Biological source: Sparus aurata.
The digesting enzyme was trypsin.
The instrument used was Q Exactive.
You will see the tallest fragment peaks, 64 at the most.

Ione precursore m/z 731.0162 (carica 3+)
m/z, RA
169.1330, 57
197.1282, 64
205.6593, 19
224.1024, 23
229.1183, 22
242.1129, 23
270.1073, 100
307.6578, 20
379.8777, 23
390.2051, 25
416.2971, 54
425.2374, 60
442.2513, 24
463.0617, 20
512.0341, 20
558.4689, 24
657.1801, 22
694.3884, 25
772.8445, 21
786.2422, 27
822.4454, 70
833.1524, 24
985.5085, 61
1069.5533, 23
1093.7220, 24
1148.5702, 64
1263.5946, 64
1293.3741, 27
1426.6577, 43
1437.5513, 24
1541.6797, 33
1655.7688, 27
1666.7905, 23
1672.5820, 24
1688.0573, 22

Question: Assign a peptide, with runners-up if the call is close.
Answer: DGPAPVIDYDYYGAYDLKR
How sure: near certain

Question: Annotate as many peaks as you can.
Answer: 270.1073 -> b3+, 822.4454 -> y7+, 197.1282 -> internal PV, 1148.5702 -> y9+, 1263.5946 -> y10+, 985.5085 -> y8+, 425.2374 -> internal PVID, 169.1330 -> internal PV-CO, 416.2971 -> y3+, 1426.6577 -> y11+, 1541.6797 -> y12+, 694.3884 -> y5+, 242.1129 -> a3+, 229.1183 -> internal ID

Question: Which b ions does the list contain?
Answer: b3.

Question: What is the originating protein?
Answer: Sarcosine dehydrogenase, mitochondrial (SARDH, A0A671WXX2), residues 531 to 549.

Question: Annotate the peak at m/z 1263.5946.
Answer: m/z 1263.5946 is due to y10+, that is, the last 10 residues (DYYGAYDLKR), charge 1+.

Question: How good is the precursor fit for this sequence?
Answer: Compared with the calculated m/z (731.0163), the error amounts to -0.1 ppm.